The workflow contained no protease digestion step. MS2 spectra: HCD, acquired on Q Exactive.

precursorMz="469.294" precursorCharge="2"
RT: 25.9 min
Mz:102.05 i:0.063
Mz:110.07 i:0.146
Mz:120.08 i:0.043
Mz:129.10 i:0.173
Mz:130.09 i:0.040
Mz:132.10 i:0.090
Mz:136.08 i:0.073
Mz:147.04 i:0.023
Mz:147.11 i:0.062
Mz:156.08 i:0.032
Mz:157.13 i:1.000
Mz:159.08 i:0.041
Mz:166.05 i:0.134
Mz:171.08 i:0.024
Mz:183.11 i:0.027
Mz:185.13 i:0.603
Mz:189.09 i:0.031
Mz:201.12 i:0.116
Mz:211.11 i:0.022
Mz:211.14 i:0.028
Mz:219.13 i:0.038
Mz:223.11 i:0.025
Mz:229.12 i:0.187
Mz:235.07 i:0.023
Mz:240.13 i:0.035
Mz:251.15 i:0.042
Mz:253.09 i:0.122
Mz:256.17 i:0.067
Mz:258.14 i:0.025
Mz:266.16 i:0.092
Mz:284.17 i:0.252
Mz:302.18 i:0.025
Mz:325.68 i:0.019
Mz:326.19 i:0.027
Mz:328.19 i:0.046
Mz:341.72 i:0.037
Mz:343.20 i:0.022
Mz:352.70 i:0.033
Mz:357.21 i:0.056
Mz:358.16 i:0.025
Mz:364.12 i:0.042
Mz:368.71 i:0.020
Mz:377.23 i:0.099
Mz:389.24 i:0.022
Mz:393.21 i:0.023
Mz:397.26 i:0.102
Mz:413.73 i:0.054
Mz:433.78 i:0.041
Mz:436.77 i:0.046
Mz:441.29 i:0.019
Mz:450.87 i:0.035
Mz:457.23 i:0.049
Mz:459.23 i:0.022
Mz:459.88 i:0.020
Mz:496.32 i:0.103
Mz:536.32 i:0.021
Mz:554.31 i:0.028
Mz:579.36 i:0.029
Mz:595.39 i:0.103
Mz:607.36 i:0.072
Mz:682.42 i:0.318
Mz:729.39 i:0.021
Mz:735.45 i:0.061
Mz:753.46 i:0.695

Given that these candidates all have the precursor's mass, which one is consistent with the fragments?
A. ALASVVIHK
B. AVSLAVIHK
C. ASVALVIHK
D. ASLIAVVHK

A, that is, ALASVVIHK. A count of matched b and y ions gives 13 for A, 6 for B, 7 for C and 4 for D.

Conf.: 99%
Ions assigned:
mz,ion
147.11,y1
284.17,y2
397.26,y3
496.32,y4
595.39,y5
682.42,y6
341.72,y6++
753.46,y7
377.23,y7++
433.78,y8++
185.13,b2
256.17,b3
343.20,b4
129.10,y1-H2O
130.09,y1-NH3
266.16,y2-H2O
735.45,y7-H2O
157.13,a2
159.08,internal AS
240.13,internal ASV-H2O
251.15,internal IH
258.14,internal ASV
357.21,internal ASVV
110.07,imm(H)